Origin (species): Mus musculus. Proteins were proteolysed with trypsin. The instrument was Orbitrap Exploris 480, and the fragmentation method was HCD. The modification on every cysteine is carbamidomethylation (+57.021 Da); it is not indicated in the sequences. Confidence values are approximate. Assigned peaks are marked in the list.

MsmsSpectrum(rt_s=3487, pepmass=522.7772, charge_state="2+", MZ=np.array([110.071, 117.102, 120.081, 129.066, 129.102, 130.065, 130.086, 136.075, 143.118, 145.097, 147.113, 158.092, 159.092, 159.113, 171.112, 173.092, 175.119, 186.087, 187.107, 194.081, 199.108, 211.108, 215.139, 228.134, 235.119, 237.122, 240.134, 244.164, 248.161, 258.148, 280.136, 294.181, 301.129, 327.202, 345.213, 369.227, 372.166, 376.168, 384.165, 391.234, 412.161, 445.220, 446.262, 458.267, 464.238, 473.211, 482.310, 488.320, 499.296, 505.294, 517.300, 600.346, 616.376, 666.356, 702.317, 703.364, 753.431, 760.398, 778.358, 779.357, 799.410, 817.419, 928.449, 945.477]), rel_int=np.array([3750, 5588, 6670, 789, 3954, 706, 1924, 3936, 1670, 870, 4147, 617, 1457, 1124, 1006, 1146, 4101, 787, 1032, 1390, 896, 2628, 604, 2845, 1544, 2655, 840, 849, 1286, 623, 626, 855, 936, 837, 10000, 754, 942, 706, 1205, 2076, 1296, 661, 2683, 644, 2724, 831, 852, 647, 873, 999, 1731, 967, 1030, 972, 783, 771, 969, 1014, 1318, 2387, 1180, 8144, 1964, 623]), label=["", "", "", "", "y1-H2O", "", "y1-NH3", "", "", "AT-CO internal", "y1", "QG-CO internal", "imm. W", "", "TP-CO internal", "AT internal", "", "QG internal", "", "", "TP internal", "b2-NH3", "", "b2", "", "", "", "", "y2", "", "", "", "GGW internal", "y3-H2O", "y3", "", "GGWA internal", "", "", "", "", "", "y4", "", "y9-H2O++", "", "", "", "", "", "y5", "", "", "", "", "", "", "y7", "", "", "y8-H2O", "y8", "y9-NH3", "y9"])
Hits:
- VQGGWATPTK, 99%
Molecular formula: C47H73N13O14; Calculated mass: 1043.5400 Da; Matched intensity: 48%; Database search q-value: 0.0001; Taxon: Mus musculus; Precursor neutral mass: 1043.540 Da; Residues the ladder does not order: G4-W5